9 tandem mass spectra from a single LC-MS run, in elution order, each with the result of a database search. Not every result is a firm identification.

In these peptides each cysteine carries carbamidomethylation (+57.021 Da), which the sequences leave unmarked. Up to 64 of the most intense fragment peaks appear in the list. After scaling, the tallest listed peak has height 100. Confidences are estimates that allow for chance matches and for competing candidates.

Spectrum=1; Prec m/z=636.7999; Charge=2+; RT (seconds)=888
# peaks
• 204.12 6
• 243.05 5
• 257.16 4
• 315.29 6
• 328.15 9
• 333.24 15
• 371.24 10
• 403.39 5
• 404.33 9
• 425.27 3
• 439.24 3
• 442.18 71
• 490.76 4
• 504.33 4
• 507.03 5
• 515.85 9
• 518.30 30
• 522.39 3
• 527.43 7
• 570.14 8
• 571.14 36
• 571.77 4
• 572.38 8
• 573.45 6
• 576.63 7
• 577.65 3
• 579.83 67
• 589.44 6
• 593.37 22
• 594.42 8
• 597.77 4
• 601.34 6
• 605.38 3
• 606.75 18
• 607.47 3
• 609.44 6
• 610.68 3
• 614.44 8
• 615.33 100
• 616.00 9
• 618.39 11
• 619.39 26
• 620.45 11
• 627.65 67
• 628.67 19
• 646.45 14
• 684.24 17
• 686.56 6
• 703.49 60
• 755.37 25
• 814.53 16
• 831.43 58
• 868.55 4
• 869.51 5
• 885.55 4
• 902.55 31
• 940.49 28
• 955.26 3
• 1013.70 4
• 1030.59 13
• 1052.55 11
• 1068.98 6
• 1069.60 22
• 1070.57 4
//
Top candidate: [+43.0058]-AQQAQGGANAEGK [strong]
Backbone bonds with an ion: 11 of 12 | Source protein: Chaperone protein DnaK (dnaK, P17820) | Location: 579-591 | Order not shown by the fragments: G12-K13
Identified fragments:
204.12	y2
243.05	b2
333.24	y3
371.24	b3
404.33	y4
425.27	b4-NH3
442.18	b4
515.85	y11++
518.30	y5
579.83	y12++
589.44	y6
609.44	b6-H2O
627.65	precursor-H2O++
646.45	y7
684.24	b7
703.49	y8
755.37	b8
814.53	y9-NH3
831.43	y9
869.51	b9
885.55	y10-NH3
902.55	y10
940.49	b10
1030.59	y11
1052.55	b11-NH3
1069.60	b11
1070.57	b11 M+1

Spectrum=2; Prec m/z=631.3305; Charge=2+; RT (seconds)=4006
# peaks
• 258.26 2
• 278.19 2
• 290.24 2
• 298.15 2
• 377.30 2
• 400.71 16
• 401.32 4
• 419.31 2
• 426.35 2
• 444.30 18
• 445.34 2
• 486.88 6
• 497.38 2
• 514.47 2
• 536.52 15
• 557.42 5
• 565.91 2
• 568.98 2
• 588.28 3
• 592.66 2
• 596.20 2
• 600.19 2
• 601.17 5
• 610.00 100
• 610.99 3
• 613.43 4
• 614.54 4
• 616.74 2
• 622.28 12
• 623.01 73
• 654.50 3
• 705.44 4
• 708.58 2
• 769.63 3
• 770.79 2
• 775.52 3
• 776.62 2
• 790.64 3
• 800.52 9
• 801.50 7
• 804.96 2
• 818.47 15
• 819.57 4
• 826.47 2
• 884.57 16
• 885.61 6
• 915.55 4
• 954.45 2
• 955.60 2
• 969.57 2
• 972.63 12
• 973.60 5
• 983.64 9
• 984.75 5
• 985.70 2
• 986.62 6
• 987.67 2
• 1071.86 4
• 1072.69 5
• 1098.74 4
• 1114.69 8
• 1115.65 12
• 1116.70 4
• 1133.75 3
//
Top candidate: [+43.0058]-FVGDSRIPAEK [strong]
Backbone bonds with an ion: 7 of 10 | Source protein: Menaquinol:cytochrome c reductase cytochrome c subunit (qcrC, P46913) | Location: 9-19 | Order not shown by the fragments: G3-D4, S5-R6, P8-A9
Identified fragments:
258.26	y2-H2O
290.24	b2
400.71	y7++ or b7-H2O++
444.30	y4 or b4-H2O
486.88	y9++
536.52	y10++
557.42	y5
622.28	precursor-H2O++
705.44	b6
800.52	y7
818.47	b7
819.57	b7 M+1
955.60	y9-NH3
969.57	b9-NH3
972.63	y9
973.60	y9 M+1
986.62	b9
987.67	b9 M+1
1115.65	b10
1116.70	b10 M+1

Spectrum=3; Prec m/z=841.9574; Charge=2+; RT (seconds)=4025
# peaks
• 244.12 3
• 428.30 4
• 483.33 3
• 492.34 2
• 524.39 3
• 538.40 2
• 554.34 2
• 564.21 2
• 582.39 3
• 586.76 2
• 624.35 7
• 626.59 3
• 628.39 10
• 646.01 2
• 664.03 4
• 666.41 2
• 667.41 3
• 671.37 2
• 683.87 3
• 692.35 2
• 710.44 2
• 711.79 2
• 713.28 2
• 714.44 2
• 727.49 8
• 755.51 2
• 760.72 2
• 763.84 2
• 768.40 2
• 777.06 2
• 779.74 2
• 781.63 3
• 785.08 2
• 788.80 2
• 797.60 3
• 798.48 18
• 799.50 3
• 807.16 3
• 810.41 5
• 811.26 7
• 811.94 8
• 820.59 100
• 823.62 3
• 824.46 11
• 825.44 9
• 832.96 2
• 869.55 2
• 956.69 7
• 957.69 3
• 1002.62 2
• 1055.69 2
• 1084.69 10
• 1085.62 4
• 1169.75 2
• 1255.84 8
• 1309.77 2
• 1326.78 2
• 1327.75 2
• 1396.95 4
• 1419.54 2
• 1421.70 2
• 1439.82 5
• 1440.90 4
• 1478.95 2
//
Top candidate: [+43.0058]-IGEQKQSAAVAEAIPK [weak]; or IGEQK[+43.0058]QSAAVAEAIPK [very weak]
Source protein: Manganese-binding lipoprotein MntA (mntA, O34385) | Location: 102-117
Identified fragments, taking the likeliest candidate:
244.12	y2
428.30	y4
582.39	b5-NH3
628.39	y6
727.49	b6 or y7
781.63	y8-NH3
797.60	b7-NH3
798.48	y8
799.50	y8 M+1
832.96	precursor-H2O++
869.55	y9
1055.69	b10
1084.69	y11
1085.62	y11 M+1
1255.84	b12
1309.77	b13-NH3
1326.78	b13
1327.75	b13 M+1
1421.70	b14-H2O
1439.82	b14
1440.90	b14 M+1

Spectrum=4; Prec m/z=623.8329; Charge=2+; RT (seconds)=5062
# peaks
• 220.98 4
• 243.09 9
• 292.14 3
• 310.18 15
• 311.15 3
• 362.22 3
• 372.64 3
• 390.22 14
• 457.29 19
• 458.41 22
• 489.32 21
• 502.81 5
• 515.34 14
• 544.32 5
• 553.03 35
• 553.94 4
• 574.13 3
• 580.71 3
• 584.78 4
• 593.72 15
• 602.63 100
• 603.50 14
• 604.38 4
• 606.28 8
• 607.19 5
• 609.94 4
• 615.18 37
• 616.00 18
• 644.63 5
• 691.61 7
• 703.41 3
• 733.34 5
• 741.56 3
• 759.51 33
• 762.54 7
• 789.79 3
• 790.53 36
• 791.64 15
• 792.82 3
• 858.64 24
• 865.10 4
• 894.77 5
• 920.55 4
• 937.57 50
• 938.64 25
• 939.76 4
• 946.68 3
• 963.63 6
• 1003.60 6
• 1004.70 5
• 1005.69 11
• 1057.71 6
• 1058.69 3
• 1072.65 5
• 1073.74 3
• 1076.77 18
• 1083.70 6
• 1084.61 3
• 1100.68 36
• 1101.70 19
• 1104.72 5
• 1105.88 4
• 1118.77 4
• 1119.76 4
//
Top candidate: [+43.0058]-VTGSRFVFYK [strong]
Backbone bonds with an ion: 7 of 9 | Source protein: Serine--tRNA ligase (serS, P37464) | Location: 158-167 | Order not shown by the fragments: S4-R5, F6-V7
Identified fragments:
292.14	y2-H2O
310.18	y2
457.29	y3
544.32	b5
553.03	y9++
615.18	precursor-H2O++
703.41	y5
762.54	a7
790.53	b7
791.64	b7 M+1
920.55	b8-NH3
937.57	b8
938.64	b8 M+1
946.68	y7
1003.60	y8
1004.70	y8 M+1
1072.65	a9
1100.68	b9
1101.70	b9 M+1
1104.72	y9
1105.88	y9 M+1

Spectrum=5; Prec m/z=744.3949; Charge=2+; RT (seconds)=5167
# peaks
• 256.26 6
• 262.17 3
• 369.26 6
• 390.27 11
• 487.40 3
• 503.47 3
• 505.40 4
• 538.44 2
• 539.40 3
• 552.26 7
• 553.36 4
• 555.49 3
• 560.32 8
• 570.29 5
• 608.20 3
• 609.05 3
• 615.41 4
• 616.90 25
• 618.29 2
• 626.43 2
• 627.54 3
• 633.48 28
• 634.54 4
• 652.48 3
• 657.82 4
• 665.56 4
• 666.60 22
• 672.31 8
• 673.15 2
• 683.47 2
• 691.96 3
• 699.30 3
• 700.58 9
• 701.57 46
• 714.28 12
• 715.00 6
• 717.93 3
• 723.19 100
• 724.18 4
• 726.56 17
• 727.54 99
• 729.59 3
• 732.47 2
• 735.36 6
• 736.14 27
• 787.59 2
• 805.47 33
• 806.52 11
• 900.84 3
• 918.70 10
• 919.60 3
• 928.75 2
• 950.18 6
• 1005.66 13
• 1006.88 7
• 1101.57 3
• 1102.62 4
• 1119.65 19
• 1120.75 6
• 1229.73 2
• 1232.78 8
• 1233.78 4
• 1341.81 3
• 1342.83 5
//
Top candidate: [+43.0058]-LVINSLGDQDSRK [strong]
Backbone bonds with an ion: 10 of 12 | Source protein: Histidine--tRNA ligase (hisS, O32039) | Location: 162-174 | Order not shown by the fragments: G7-D8, S11-R12
Identified fragments:
256.26	b2
369.26	b3
390.27	y3
487.40	y4-H2O
503.47	y9++
505.40	y4
560.32	y10++
615.41	y5-H2O
616.90	y11++
633.48	y5
634.54	y5 M+1
665.56	b6-H2O
666.60	y12++
683.47	b6
805.47	y7
806.52	y7 M+1
918.70	y8
919.60	y8 M+1
1005.66	y9
1101.57	y10-H2O
1102.62	y10-NH3
1119.65	y10
1120.75	y10 M+1
1232.78	y11
1233.78	y11 M+1
1341.81	b12

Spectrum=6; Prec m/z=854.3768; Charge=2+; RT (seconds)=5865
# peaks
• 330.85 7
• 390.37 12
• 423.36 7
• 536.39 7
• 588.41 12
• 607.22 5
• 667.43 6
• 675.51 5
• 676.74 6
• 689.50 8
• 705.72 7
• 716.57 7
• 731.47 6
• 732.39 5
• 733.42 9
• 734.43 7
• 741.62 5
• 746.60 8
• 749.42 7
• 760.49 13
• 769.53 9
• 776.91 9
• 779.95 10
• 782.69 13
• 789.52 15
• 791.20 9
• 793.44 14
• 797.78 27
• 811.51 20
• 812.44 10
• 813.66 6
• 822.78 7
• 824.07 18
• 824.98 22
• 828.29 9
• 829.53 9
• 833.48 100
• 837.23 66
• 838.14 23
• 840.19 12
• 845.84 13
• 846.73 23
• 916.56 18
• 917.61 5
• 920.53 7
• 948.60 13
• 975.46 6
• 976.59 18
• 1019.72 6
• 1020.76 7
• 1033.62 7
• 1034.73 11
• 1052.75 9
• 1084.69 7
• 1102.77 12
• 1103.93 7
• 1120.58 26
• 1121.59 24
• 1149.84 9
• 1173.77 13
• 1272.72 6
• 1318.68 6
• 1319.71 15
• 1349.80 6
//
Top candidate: [+43.0058]-AGSTDISNWDDINEK [very weak]
Identified fragments:
390.37	y3
588.41	b6
675.51	b7
733.42	y6
789.52	b8
797.78	y14++
845.84	precursor-H2O++
975.46	b9
1033.62	y8
1120.58	y9
1318.68	b12

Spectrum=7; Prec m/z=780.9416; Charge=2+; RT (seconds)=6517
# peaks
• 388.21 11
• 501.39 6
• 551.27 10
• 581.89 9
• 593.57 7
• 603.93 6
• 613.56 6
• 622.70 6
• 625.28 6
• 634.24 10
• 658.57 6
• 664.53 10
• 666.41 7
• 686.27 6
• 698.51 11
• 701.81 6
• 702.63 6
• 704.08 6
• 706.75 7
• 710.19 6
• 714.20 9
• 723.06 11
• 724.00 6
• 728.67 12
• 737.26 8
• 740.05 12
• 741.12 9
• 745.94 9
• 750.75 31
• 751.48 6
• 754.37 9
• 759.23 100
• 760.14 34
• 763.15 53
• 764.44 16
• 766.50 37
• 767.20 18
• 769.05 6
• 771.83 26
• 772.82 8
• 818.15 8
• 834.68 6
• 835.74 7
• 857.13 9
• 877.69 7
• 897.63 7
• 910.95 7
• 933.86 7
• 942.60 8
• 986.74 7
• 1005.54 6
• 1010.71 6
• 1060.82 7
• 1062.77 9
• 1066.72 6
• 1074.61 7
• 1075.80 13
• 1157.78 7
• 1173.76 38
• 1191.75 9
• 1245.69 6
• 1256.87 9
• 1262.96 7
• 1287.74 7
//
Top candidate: NLAAEGGK[+43.0058]ILFVGTK [strong]
Backbone bonds with an ion: 7 of 14 | Source protein: Small ribosomal subunit protein uS2 (rpsB, P21464) | Location: 59-73 | Order not shown by the fragments: N1-A3, G6-I9, G13-K15
Identified fragments:
664.53	y6
766.50	b8-H2O
897.63	b9
1010.71	b10
1062.77	y10
1157.78	b11
1173.76	y11-H2O
1191.75	y11
1245.69	y12-NH3
1256.87	b12
1262.96	y12

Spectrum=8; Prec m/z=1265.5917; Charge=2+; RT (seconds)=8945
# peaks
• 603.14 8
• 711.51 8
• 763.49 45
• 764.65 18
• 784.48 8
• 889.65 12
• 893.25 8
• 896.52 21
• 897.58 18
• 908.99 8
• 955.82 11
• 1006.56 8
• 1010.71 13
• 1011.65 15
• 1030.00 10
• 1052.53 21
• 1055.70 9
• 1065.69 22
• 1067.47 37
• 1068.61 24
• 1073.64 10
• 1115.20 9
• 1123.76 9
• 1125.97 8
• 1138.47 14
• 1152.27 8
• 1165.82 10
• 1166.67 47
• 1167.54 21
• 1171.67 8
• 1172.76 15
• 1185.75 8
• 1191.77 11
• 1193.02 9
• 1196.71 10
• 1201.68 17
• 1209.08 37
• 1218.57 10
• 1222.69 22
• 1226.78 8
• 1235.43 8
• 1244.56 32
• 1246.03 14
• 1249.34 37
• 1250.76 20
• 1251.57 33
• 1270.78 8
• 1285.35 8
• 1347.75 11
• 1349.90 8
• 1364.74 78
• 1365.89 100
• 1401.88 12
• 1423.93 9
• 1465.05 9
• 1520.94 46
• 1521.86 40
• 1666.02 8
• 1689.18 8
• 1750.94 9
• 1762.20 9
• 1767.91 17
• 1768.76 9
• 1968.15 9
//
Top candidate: [+43.0058]-ACAMSGYLLGVNPFDQPGVEAYK [weak]
Identified fragments:
603.14	b6-H2O
763.49	y7
764.65	y7 M+1
784.48	b7
955.82	y17++
1006.56	y9
1010.71	b9
1067.47	b10
1068.61	b10 M+1
1166.67	b11
1167.54	b11 M+1
1250.76	y11
1347.75	y12-NH3
1349.90	a13
1364.74	y12
1520.94	y14
1521.86	y14 M+1
1750.94	b16-NH3
1767.91	b16
1768.76	b16 M+1

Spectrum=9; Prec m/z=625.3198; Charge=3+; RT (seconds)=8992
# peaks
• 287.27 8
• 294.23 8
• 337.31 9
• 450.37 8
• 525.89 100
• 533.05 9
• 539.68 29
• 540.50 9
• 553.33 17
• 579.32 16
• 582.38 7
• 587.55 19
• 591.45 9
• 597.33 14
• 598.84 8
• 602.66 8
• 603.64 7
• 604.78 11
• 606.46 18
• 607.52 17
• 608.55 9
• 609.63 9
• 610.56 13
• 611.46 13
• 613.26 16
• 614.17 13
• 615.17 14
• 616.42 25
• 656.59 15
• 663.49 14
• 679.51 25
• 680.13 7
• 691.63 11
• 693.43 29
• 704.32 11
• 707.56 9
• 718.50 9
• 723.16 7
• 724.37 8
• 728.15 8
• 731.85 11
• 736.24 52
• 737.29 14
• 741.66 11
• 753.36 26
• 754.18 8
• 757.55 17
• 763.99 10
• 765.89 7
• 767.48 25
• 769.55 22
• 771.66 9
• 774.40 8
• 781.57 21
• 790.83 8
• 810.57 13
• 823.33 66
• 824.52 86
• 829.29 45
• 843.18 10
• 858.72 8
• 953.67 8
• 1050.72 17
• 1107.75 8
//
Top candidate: [+43.0058]-LHNGVEMPWFGLGVFK [moderate]
Identified fragments:
450.37	y4
525.89	y9++
582.38	y10-H2O++
591.45	y10++
656.59	b11++
693.43	b6
741.66	b13++
767.48	y7
824.52	b7
953.67	y8
1050.72	y9
1107.75	b9

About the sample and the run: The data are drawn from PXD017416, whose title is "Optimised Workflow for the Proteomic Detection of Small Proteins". The material is from Bacillus subtilis subsp. subtilis str. 168. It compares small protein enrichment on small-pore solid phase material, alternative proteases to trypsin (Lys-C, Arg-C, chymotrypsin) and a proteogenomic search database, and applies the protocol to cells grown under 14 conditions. Proteolysis: trypsin. Fragmentation was carried out by CID. Expect fragment mass errors of up to 0.5 m/z.